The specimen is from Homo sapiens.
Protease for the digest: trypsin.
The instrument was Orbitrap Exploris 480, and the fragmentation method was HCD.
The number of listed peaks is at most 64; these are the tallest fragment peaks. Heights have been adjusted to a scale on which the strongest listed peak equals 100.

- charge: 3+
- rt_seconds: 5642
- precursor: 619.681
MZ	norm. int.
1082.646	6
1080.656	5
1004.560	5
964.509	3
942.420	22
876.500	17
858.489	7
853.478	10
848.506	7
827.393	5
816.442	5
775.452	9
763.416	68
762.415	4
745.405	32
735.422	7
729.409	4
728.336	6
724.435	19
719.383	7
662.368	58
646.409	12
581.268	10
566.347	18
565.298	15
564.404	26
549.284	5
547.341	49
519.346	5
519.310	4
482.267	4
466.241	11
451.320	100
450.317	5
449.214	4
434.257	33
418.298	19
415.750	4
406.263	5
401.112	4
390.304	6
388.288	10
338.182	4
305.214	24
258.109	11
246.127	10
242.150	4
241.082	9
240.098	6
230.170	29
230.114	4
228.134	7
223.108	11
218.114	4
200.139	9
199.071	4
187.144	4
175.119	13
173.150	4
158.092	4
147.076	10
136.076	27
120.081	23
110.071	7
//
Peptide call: (tmtpro)-ELDTIQEC(cam)IK(tmtpro), confident
Modified residues: a TMTpro tag on the N-terminus, carbamidomethylation on C8 and a TMTpro tag on K10
Calculated mass: 1856.0210 Da
Bonds covered: 9 of 9
Protein match: Uveal autoantigen with coiled-coil domains and ankyrin repeats (UACA, Q9BZF9)
Residues: 973-982
Taxon: Homo sapiens
Neutral mass: 1856.021 Da
Order not shown by the fragments: none
Assigned peaks:
mz,ion
451.320,y1
763.416,b4
662.368,b3
547.341,b2
434.257,b1
745.405,b4-H2O
564.404,y2
305.214,intact tag
724.435,y3
876.500,b5
258.109,int. QE
853.478,y4
858.489,b5-H2O
735.422,a4
848.506,a5
240.098,int. QE-H2O
519.346,a2
1004.560,b6
406.263,a1
230.114,int. QE-CO
242.150,int. IQ
482.267,y5-H2O²⁺
964.509,y5-NH3